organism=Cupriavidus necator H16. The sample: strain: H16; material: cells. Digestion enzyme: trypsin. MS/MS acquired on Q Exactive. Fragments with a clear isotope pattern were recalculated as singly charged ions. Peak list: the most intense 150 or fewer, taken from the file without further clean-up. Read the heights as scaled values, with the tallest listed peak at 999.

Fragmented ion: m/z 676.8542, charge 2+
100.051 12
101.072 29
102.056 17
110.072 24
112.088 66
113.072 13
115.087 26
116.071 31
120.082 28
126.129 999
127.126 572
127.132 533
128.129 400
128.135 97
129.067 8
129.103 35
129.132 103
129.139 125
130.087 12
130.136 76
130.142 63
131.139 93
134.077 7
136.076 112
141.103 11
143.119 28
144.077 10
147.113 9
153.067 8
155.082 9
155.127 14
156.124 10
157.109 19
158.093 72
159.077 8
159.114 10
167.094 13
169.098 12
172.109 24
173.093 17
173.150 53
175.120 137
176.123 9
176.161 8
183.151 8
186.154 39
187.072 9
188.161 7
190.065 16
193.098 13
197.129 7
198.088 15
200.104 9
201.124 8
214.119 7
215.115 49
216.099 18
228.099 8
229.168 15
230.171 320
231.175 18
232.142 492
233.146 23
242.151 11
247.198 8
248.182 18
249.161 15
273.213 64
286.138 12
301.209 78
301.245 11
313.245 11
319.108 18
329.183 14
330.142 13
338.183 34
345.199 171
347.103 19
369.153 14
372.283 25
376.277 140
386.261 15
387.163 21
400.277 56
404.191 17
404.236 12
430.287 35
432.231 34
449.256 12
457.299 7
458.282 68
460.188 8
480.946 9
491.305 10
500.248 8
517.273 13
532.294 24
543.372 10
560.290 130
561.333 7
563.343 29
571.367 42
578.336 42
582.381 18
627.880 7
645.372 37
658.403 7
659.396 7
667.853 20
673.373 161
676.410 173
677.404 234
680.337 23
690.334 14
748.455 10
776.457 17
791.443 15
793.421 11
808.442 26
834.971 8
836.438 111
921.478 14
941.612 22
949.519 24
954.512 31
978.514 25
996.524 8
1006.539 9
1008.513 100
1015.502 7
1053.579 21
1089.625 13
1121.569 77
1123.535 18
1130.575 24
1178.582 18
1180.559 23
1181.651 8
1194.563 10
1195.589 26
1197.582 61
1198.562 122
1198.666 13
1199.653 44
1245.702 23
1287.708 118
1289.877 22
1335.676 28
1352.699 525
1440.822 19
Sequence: (+229.16)-DSQLYIGDGR
Estimated confidence: 99%
Next best: none close
Chemical formula: C55[13C]4H94N15[15N]O20
Calculated mass: 1351.6935 Da
Explained intensity: 69%
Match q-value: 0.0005
Protein: Elongation factor G (H16_B1911, Q0JZY1)
Residues: 322-331
Neutral mass: 1351.694 Da
Order taken from the database: none
Explained peaks: 175.120: y_1 +R; 232.142: y_2 +G; 404.191: y_4 +GD; 517.273: y_5 +I; 680.337: y_6 +Y; 793.421: y_7 +L; 921.478: y_8 +Q; 1008.513: y_9 +S; 345.199: b_1 +(+229.16)-D; 432.231: b_2 +S; 560.290: b_3 +Q; 673.373: b_4 +L; 836.438: b_5 +Y; 949.519: b_6 +I; 1006.539: b_7 +G; 1121.569: b_8 +D; 1178.582: b_9 +G; 157.109: y_1-H2O; 158.093: y_1-NH3; 215.115: y_2-NH3; 330.142: y_3-NH3; 387.163: y_4-NH3; 500.248: y_5-NH3; 404.236: a_2; 532.294: a_3; 808.442: a_5; 667.853: precursor-H2O++; 1352.699: precursor; 286.138: internal IGD; 329.183: internal SQL; 101.072: Imm-Q; 112.088: Imm-R-NH3; 136.076: Imm-Y; 230.171: intact tag; 126.129: reporter; 127.126: reporter; 127.132: reporter; 128.129: reporter; 128.135: reporter; 129.132: reporter; 129.139: reporter; 130.136: reporter; 130.142: reporter; 131.139: reporter; 176.123: y_1 M+1; 231.175: intact tag M+1; 233.146: y_2 M+1